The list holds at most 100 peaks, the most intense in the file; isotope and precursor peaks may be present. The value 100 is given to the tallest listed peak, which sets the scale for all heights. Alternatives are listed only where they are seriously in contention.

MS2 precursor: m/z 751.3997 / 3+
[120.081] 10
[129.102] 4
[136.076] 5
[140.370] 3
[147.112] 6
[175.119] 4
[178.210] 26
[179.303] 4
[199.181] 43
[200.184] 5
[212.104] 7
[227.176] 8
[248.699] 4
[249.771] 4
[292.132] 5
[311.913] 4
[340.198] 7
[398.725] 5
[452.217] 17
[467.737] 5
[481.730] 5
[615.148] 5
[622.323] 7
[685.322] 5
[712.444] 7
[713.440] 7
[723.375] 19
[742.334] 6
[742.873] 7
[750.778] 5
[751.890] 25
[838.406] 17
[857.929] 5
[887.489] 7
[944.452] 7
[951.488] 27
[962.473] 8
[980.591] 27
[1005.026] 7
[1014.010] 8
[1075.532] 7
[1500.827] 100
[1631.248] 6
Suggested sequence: IIPNKSEGTFTIIDTGIGM[+15.9949]TK [90%]
Formula: C99H166N24O33S | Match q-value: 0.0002 | Protein: Heat shock protein 83 (LOC113496266, A0A7E5VSK5) | Position in protein: 75-95 | Taxon: Trichoplusia ni | Observed mass: 2251.177 Da
Identified fragments:
120.081 F immonium
129.102 y1-H2O
147.112 y1
199.181 a2
200.184 a2 iso1
227.176 b2
340.198 int. PNK
452.217 y4
467.737 y9-NH3²⁺
622.323 y6
723.375 y7
838.406 y8
887.489 y9-CH4SO
951.488 y9

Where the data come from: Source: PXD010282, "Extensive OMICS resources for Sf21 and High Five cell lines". Species listed for the study: Spodoptera frugiperda and Trichoplusia ni. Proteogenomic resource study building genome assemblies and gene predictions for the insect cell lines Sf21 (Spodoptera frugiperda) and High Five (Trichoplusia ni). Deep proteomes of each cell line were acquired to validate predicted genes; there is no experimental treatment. Sample conditions: strain: High Five; material: cells; extract: tryptic peptides, high pH reversed-phase prefractionated; method: MaxQuant Andromeda peak list, HCD FTMS. The sample was digested using trypsin. Peaks come from MaxQuant's processed lists, in which most multiply charged fragments are given as 1+.